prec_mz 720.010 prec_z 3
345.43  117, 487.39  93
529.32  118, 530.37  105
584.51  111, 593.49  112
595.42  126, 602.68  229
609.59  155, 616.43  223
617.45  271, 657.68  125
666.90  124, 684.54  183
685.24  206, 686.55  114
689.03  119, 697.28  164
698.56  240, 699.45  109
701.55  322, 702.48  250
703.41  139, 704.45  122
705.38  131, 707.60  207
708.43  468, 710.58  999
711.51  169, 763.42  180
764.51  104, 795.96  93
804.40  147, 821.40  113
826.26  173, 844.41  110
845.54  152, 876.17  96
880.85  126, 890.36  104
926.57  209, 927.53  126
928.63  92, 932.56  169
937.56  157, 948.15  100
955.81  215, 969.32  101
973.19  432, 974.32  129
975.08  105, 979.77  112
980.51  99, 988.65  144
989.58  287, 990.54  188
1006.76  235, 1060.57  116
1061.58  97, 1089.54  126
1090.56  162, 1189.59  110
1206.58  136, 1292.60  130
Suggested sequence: VNALSKDVQTEFEEC[Carbamidomethyl]FNK (high)
Chemical formula: C93H144N24O33S; Calculated monoisotopic mass: 2157.0048 Da; Explained intensity: 15%; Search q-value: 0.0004; Order taken from the database: V1-L4, S5-E11, F16-N17
Explained peaks:
- y7^2, 487.39
- b11^2 or y9-18^2, 593.49
- y5, 697.28
- b14^2, 795.96
- y6, 826.26
- b15^2, 876.17
- y14^2, 880.85
- y15^2 or b9-18, 937.56
- y16^2 or y7, 973.19
- b17^2, 1006.76

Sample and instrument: Species: Magallana gigas. Sample conditions: material: gill mitochondria; extract: phosphoprotein-enriched mitochondrial proteins. Proteolysis: trypsin. Low-resolution MS/MS; allow 0.5 m/z on fragment masses.